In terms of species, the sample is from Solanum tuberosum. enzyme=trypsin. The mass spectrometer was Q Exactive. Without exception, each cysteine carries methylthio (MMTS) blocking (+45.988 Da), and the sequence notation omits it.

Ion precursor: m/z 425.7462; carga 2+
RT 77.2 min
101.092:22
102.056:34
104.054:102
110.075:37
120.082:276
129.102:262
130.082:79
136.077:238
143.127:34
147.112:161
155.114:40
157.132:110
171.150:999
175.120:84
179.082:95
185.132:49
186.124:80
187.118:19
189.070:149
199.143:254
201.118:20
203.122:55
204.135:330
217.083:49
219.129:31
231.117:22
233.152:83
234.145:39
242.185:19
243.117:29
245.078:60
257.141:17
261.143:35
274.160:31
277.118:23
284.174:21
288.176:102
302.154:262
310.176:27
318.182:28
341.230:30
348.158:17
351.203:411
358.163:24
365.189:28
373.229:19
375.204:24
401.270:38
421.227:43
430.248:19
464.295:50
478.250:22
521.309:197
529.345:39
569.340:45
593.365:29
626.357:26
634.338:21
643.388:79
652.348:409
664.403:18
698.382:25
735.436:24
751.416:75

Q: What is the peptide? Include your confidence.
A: {"VVMGLFGK": 0.99}

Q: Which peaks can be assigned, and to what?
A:
y1 147.112
y2 204.135
y3 351.203
y4 464.295
y5 521.309
y6 652.348
y7 751.416
b2 199.143
y1-H2O 129.102
y2-H2O 186.124
a2 171.150
MG internal 189.070
VM-CO internal 203.122
VM internal 231.117
MGL internal 302.154
GLF internal 318.182
GLFG internal 375.204
M immonium 104.054
F immonium 120.082

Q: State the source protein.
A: Peptidyl-prolyl cis-trans isomerase (KY290_029364, A0ABQ7UKL1), residues 54 to 61 (other genes whose proteins hold it: 1).

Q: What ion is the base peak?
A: Assignment for m/z 171.150: a2, i.e. the first 2 residues (VV), charge 1+, minus CO.

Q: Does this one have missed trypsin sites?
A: None were missed.

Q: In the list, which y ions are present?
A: y1, y2, y3, y4, y5, y6 and y7.